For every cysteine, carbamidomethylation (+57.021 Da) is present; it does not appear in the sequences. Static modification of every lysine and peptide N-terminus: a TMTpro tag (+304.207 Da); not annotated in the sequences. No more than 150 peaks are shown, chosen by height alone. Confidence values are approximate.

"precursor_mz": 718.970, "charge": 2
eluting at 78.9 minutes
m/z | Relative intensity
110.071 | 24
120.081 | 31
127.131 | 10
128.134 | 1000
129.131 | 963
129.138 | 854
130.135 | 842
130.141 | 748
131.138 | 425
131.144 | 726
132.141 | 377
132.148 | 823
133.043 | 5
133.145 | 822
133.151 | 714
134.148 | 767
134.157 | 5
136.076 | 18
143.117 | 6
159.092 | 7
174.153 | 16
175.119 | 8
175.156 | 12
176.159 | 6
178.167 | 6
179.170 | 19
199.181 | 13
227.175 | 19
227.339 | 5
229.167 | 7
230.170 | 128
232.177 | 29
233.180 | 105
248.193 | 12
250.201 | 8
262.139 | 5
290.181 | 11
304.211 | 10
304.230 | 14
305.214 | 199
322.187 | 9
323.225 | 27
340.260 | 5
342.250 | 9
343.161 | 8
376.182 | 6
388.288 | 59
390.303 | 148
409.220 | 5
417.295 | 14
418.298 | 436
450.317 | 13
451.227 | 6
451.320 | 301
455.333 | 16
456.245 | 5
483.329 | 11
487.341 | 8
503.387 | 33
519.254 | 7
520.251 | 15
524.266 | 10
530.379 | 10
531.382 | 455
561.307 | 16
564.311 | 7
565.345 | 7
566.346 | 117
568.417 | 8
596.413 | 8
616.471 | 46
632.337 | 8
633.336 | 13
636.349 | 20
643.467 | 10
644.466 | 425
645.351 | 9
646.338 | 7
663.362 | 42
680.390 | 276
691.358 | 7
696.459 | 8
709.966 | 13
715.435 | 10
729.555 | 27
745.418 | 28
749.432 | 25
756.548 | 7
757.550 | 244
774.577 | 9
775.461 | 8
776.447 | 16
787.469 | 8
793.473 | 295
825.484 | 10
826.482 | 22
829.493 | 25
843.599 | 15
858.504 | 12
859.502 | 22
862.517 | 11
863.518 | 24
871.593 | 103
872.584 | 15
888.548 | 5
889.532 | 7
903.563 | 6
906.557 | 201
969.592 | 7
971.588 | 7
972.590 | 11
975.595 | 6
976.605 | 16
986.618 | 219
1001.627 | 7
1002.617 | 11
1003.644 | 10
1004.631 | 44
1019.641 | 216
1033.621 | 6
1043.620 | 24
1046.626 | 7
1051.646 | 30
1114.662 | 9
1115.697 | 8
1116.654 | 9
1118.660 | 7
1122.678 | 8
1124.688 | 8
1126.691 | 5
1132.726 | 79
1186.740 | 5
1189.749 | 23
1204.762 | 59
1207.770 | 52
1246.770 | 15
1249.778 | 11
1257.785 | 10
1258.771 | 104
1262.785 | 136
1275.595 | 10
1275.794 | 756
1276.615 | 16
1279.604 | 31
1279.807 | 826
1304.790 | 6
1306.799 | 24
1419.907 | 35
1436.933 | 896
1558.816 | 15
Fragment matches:
451.320 → y1 +K
566.346 → y2 +D
680.390 → y3 +N
793.473 → y4 +L
906.557 → y5 +L
1019.641 → y6 +L
418.298 → b1 +L
531.382 → b2 +L
644.466 → b3 +L
757.550 → b4 +L
871.593 → b5 +N
986.618 → b6 +D
663.362 → y3-NH3
775.461 → y4-H2O
776.447 → y4-NH3
888.548 → y5-H2O
889.532 → y5-NH3
1001.627 → y6-H2O
1002.617 → y6-NH3
969.592 → b6-NH3
390.303 → a1
503.387 → a2
616.471 → a3
729.555 → a4
843.599 → a5
709.966 → precursor-H2O^2+
1436.933 → precursor
199.181 → int. LL-CO
227.175 → int. LL
340.260 → int. LLL
343.161 → int. LND
456.245 → int. LLND
305.214 → cleaved tag
127.131 → reporter ion
128.134 → reporter ion
129.131 → reporter ion
129.138 → reporter ion
130.135 → reporter ion
130.141 → reporter ion
131.138 → reporter ion
131.144 → reporter ion
132.141 → reporter ion
132.148 → reporter ion
133.145 → reporter ion
133.151 → reporter ion
134.148 → reporter ion
134.157 → reporter ion
First choice: LLLLNDK
How sure: 0.99
Other candidates: none
Modified residues: only the fixed ones; Elemental formula: C54[13C]14H119N11[15N]4O17; Intensity explained: 80%; Backbone bonds with an ion: 6 of 6; From protein: Kinesin heavy chain isoform 5C (Kif5c, P56536); Location: 769-775; Protein's organism: Rattus norvegicus; Stretches of unproven order: none

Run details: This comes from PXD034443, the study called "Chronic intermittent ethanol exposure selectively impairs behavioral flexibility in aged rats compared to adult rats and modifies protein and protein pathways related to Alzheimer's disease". Sample origin: Rattus norvegicus. Sample conditions: material: hippocampus; time: aged (70 weeks old at start); tmt mix: ethanol gavage and water gavage rats; fraction: 20. Peptides were generated by digestion with trypsin. These spectra were measured on Q Exactive HF.